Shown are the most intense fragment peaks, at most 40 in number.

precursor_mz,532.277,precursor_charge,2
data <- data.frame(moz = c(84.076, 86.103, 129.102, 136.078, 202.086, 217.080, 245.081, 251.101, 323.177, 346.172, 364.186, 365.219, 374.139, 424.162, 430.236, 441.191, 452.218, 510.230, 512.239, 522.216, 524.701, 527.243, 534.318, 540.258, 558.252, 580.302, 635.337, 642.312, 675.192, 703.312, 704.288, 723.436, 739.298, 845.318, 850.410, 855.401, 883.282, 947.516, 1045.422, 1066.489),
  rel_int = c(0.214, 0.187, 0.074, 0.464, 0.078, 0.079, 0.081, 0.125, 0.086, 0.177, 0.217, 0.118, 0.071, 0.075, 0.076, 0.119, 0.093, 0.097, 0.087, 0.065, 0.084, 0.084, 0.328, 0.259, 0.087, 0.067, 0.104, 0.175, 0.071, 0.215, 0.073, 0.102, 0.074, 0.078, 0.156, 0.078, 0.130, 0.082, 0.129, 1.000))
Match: unassigned
Measured neutral mass: 1062.539 Da

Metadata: Source species: Homo sapiens. Sample conditions: strain: LCL 721.220; material: B-lymphoblast cell line; genotype: HLA-B*44:05 W147A mutant with tapasin; extract: MHC class I immunoaffinity purified peptides, acid eluted; fraction: 4. Sample preparation did not include digestion with a protease. Tandem mass spectra were obtained on TripleTOF 5600.